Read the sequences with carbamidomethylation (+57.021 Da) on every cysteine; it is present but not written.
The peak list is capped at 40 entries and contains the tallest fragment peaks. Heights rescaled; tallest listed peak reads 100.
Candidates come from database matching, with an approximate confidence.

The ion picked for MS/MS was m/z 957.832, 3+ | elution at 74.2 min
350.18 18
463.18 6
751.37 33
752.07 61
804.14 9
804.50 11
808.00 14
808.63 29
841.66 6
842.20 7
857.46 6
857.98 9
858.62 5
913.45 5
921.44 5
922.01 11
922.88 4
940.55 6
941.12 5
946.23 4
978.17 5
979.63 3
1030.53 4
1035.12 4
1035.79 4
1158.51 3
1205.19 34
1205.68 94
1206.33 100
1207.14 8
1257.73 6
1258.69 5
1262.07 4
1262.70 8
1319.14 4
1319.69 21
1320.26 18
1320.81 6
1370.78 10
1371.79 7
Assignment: SFDLPDELLQVLPSDPFEQLDVARK (90%)
Chemical formula: C130H203N31O42
Calculated mass: 2870.4702 Da
Explained intensity: 34%
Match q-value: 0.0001
Stretches of unproven order: S1-F2, P5-E7, P13-K25
Assigned peaks: 350.18 (b3), 463.18 (b4), 751.37 (y13++), 804.50 (b7), 808.00 (y14++), 841.66 (y22+++), 857.46 (y15++), 921.44 (y16++), 940.55 (y8-H2O), 978.17 (y17++), 1030.53 (b9), 1158.51 (b10), 1205.19 (y21++), 1257.73 (b11), 1258.69 (b11 iso1), 1262.07 (y22++), 1319.69 (y23++), 1370.78 (b12), 1371.79 (b12 iso1)

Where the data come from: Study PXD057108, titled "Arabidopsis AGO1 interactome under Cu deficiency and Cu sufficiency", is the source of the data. The material is from Arabidopsis thaliana. The sample: strain: Col-0; material: seedlings; time: 12 days growth; extract: Strep-Tactin affinity purification of TST-AGO1 complexes. The peptides result from digestion with trypsin. Fragmentation was carried out by CID, with Orbitrap Fusion as the instrument. The fragment scans are low resolution (about ±0.5 m/z).